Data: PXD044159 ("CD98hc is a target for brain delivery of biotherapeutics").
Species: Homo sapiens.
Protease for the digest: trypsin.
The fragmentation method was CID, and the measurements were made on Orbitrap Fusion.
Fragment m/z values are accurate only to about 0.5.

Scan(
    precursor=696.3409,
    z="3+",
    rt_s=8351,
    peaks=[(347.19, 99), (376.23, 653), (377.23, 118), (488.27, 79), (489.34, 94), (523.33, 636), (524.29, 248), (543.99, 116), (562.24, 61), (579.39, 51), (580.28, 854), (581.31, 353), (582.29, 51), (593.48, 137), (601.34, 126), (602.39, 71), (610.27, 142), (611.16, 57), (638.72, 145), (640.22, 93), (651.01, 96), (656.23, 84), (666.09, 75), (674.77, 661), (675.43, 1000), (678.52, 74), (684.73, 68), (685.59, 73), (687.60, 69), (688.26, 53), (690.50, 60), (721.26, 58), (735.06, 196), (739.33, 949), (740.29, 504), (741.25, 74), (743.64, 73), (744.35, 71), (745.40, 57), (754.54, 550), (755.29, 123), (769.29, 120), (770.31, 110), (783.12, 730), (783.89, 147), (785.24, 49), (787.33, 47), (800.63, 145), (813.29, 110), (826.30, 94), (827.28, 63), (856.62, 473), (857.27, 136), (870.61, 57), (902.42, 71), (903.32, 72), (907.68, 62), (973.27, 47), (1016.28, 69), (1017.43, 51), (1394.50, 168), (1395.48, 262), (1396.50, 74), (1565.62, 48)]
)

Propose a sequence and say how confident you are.
ALYDFEPENEGELGFK[+229.1629]
Match confidence: 0.99
Other contenders: nothing close

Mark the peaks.
y1 = 376.23; y2 = 523.33; y3 = 580.28; y4^2+ = 347.19; y10^2+ = 674.77; y12^2+ = 813.29; y13^2+ = 870.61; b5 = 610.27; b12 = 1394.50; b13^2+ = 754.54; b14^2+ = 783.12; b15^2+ = 856.62; b6-H2O = 721.26; b6 or y11^2+ = 739.33; precursor-H2O^3+ = 690.50; y1 iso1 = 377.23; y2 iso1 = 524.29; y3 iso1 = 581.31; b5 iso1 = 611.16

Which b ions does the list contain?
b5, b12, b13, b14 and b15.